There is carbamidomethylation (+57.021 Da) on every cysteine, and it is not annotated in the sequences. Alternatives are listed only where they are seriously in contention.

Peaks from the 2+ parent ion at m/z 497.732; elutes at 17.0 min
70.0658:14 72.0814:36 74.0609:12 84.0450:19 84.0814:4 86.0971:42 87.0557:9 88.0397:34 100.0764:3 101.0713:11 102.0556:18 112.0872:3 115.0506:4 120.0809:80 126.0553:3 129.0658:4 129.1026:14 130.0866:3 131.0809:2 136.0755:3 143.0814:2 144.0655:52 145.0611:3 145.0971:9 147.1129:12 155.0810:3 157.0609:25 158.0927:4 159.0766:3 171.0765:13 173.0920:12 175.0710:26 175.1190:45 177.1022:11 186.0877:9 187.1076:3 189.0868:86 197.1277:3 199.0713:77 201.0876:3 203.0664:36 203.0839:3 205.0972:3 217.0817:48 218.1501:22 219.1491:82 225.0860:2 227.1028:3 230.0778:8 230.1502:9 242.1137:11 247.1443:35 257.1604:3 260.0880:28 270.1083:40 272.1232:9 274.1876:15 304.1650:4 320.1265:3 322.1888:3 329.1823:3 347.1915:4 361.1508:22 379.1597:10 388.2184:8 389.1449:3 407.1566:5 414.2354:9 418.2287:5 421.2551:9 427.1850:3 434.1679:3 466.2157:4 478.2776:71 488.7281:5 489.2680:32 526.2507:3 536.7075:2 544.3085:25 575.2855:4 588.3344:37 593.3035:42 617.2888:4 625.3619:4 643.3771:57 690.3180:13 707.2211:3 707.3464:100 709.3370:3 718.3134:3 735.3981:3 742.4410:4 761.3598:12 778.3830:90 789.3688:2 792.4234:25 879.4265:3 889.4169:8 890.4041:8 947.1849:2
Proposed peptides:
* DTANDGFVR (99%)
Modified residues: none | Calculated mass: 993.4516 Da | Residues whose order the peaks leave open: none
Ions assigned: y6 (707.3464), y7 (778.3830), a2 (189.0868), internal-FV-CO (219.1491), imm F (120.0809), b2-H2O (199.0713), y4 (478.2776), b2 (217.0817), y1 (175.1190), y5 (593.3035), b3-H2O (270.1083), imm V (72.0814), internal-FV (247.1443), a1 (88.0397), y2 (274.1876), y6-NH3 (690.3180), internal-TA (173.0920), imm T (74.0609), y7-NH3 (761.3598), internal-GF-CO (177.1022), y3 (421.2551), internal-AN (186.0877), internal-TA-CO (145.0971), imm N (87.0557), internal-ND (230.0778), precursor-H2O++ (488.7281), y1-NH3 (158.0927), internal-GFV (304.1650), internal-GF (205.0972), internal-TA-H2O (155.0810), internal-DGF (320.1265), internal-NDGF (434.1679), imm R-NH3 (112.0872), y2-NH3 (257.1604), y8 (879.4265)

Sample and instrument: Sample organism: Homo sapiens. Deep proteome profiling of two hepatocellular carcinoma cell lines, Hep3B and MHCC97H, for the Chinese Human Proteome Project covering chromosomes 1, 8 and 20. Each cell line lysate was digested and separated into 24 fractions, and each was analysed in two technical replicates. Recorded for this sample: run type: fraction series; strain: Hep3B; material: cells; health: hepatocellular carcinoma; method: Q Exactive, data-dependent LC-MS/MS; fraction: fraction 15. These are HCD spectra.